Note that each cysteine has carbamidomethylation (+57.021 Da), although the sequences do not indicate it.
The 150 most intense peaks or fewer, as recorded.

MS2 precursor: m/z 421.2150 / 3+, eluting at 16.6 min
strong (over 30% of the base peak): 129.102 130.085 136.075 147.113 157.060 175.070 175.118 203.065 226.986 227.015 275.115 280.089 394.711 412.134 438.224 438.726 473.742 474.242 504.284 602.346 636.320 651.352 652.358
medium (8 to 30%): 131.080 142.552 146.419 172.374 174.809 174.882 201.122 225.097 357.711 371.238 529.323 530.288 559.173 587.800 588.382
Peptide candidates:
1. SDIASHFSNKR - 0.99
Error: +1.6 ppm | Matched intensity: 43% | Bond coverage: 8 of 10 | Protein match: Activity-dependent neuroprotector homeobox protein (ADNP, Q9H2P0) | Location: 798-808 | Order not fixed by the main ion series: S8-K10
Identified fragments:
a2	175.070
y1	175.118
b2	203.065
y6^2	394.711
y7^2	438.224
y7^2 iso1	438.726
y8^2	473.742
y8^2 iso1	474.242
y4	504.284
y9^2	530.288
y10^2	587.800
y5	651.352
y5 iso1	652.358

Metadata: Source organism: Homo sapiens. The sample: treatment: bait: KAT6A-TIF2 fusion. Digestion enzyme: trypsin. Spectra from Orbitrap Exploris 480, fragmentation method HCD.